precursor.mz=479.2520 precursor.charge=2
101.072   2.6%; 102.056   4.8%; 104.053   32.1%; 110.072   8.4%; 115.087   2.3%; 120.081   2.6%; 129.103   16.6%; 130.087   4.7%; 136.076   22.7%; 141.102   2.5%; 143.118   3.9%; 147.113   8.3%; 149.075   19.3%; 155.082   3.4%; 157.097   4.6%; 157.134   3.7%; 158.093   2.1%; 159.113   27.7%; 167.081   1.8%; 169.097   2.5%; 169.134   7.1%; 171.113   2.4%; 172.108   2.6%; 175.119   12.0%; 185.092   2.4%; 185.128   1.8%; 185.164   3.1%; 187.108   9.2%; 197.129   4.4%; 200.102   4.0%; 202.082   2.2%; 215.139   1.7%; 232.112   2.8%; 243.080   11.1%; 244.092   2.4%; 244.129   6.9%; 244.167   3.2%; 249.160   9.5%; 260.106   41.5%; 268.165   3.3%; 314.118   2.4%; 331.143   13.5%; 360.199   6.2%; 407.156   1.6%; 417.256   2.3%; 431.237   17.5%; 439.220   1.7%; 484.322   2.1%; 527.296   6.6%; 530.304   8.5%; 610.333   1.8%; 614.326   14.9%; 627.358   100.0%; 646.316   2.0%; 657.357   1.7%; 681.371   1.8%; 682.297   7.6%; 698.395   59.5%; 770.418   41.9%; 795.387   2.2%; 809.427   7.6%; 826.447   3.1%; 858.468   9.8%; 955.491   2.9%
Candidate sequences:
1. MQAPVAGAGR	99%
Modified residues: none
Molecular formula: C39H68N14O12S
Monoisotopic mass: 956.4862 Da
Precursor error: +3.4 ppm
Intensity explained: 57%
Bond coverage: 7 of 9
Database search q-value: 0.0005
Protein: Phosphoinositide-binding protein, putative (Tb09.211.4240, Q38D86)
Position in protein: 138-147
Observed mass: 956.489 Da
Ions assigned:
175.119 y1
360.199 y4
431.237 y5
530.304 y6
627.358 y7
698.395 y8
826.447 y9
260.106 b2
331.143 b3
158.093 y1-NH3
610.333 y7-NH3
681.371 y8-NH3
809.427 y9-NH3
243.080 b2-NH3
314.118 b3-NH3
232.112 a2
141.102 int AP-CO
143.118 int VA-CO
169.097 int AP
169.134 int PV-CO
171.113 int VA
172.108 int QA-CO
197.129 int PV
200.102 int QA
268.165 int APV
101.072 imm. Q
104.053 imm. M

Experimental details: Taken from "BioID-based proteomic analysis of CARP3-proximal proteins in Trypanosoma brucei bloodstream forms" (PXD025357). Biological source: Trypanosoma brucei. Proteolysis: trypsin. Source instrument: Q Exactive. The software merged each recognised isotope cluster into one peak at charge 1.